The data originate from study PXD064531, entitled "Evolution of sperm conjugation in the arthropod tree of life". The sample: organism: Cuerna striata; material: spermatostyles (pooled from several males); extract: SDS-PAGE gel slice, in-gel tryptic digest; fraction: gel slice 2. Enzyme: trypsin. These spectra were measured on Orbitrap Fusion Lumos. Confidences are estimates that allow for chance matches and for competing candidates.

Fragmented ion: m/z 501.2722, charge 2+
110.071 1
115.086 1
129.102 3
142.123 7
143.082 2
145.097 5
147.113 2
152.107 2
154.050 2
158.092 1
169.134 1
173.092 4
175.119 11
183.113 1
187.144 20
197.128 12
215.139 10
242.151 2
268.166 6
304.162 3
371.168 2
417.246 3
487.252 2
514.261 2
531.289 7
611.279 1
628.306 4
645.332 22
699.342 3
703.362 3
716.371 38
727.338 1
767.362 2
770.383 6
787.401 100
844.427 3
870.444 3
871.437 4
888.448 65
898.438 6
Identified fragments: y1 +R = 175.119 | y2 +E = 304.162 | y3 +L = 417.246 | y4 +N = 531.289 | y5 +N = 645.332 | y6 +A = 716.371 | y7 +A = 787.401 | y8 +T = 888.448 | b2 +IT = 215.139 | y1-NH3 = 158.092 | y4-NH3 = 514.261 | y5-NH3 = 628.306 | y6-NH3 = 699.342 | y7-NH3 = 770.383 | y8-H2O = 870.444 | b2-H2O = 197.128 | b3-H2O = 268.166 | a2 = 187.144 | AA-CO internal = 115.086 | AA internal = 143.082 | TA-CO internal = 145.097 | TA internal = 173.092 | AANN internal = 371.168
Best hit: ITAANNLER
Assignment confidence: secure
Modified residues: none
Calculated monoisotopic mass: 1000.5302 Da
Precursor error: -0.3 ppm
Bond coverage: 8 of 8
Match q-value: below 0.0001